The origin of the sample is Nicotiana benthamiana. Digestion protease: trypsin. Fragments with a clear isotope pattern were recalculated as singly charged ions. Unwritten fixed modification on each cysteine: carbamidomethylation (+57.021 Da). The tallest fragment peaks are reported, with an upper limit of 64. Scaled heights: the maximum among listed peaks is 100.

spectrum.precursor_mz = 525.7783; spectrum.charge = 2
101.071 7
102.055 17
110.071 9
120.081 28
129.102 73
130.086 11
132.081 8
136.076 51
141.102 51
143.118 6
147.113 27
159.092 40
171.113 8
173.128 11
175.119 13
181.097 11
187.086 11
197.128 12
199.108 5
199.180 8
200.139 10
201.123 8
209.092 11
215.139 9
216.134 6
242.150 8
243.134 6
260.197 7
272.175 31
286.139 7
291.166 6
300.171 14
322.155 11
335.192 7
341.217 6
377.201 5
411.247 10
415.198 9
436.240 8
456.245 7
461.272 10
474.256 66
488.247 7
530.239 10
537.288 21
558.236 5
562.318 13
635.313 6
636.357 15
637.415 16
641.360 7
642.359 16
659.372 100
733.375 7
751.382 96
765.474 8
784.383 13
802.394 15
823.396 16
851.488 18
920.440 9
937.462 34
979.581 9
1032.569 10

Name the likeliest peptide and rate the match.
  LWDVTTSTK	99%

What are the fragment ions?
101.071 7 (?)
102.055 17 (?)
110.071 9 (?)
120.081 28 (?)
129.102 73 (y1-H2O)
130.086 11 (y1-NH3)
132.081 8 (?)
136.076 51 (?)
141.102 51 (?)
143.118 6 (?)
147.113 27 (y1)
159.092 40 (imm. W)
171.113 8 (?)
173.128 11 (?)
175.119 13 (?)
181.097 11 (?)
187.086 11 (?)
197.128 12 (?)
199.108 5 (?)
199.180 8 (?)
200.139 10 (?)
201.123 8 (?)
209.092 11 (?)
215.139 9 (?)
216.134 6 (?)
242.150 8 (?)
243.134 6 (?)
260.197 7 (?)
272.175 31 (a2)
286.139 7 (?)
291.166 6 (?)
300.171 14 (b2)
322.155 11 (?)
335.192 7 (y3)
341.217 6 (?)
377.201 5 (?)
411.247 10 (?)
415.198 9 (b3)
436.240 8 (y4)
456.245 7 (?)
461.272 10 (?)
474.256 66 (?)
488.247 7 (?)
530.239 10 (?)
537.288 21 (y5)
558.236 5 (?)
562.318 13 (?)
635.313 6 (?)
636.357 15 (y6)
637.415 16 (?)
641.360 7 (?)
642.359 16 (?)
659.372 100 (?)
733.375 7 (y7-H2O)
751.382 96 (y7)
765.474 8 (?)
784.383 13 (?)
802.394 15 (?)
823.396 16 (?)
851.488 18 (?)
920.440 9 (y8-NH3)
937.462 34 (y8)
979.581 9 (?)
1032.569 10 (?)

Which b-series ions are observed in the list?
b2 and b3.

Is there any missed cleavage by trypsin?
Missed sites: 0.